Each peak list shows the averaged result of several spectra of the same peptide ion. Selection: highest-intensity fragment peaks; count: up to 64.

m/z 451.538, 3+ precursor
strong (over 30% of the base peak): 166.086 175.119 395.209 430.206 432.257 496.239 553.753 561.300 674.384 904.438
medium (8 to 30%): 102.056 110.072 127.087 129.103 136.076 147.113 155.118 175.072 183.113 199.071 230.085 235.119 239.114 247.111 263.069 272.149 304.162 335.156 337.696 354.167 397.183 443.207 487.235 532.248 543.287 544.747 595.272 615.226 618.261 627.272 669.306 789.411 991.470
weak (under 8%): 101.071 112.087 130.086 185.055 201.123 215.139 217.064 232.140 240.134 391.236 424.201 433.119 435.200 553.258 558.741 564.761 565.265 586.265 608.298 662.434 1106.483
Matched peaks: 175.12 = y1+ +R, 304.16 = y2+ +E, 432.26 = y3+ +K, 561.30 = y4+ +E, 674.38 = y5+ +L, 337.70 = y5++, 789.41 = y6+ +D, 395.21 = y6++, 904.44 = y7+ +N(deam), 991.47 = y8+ +S, 496.24 = y8++, 553.75 = y9++ +D, 627.27 = y10++ +M(ox), 247.11 = b2+ +VM(ox), 543.29 = y4-H2O+, 272.15 = y4-H2O++, 487.24 = y8-H2O++, 544.75 = y9-H2O++, 595.27 = y10-CH4SO++, 618.26 = y10-H2O++, 183.11 = b2-CH4SO+, 615.23 = b6-CH4SO+, 430.21 = precursor-CH4SO+++, 263.07 = internal M(ox)D, 433.12 = internal DSN(deam)D, 102.06 = imm(E), 112.09 = imm(R-NH3)
Top hit: VM(ox)DSN(deam)DLEKER
ID confidence: secure, 99%
Modified residues: oxidation on M2 and deamidation on N5; Molecular formula: C53H89N15O24S; Explained intensity: 59%; Protein match: Large ribosomal subunit assembly factor BipA (bipA, P0DTT0); Position in protein: 42-52; Organism: Escherichia coli; Order not shown by the fragments: none

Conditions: Sample source (organism): Escherichia coli. Fragmentation mode: HCD.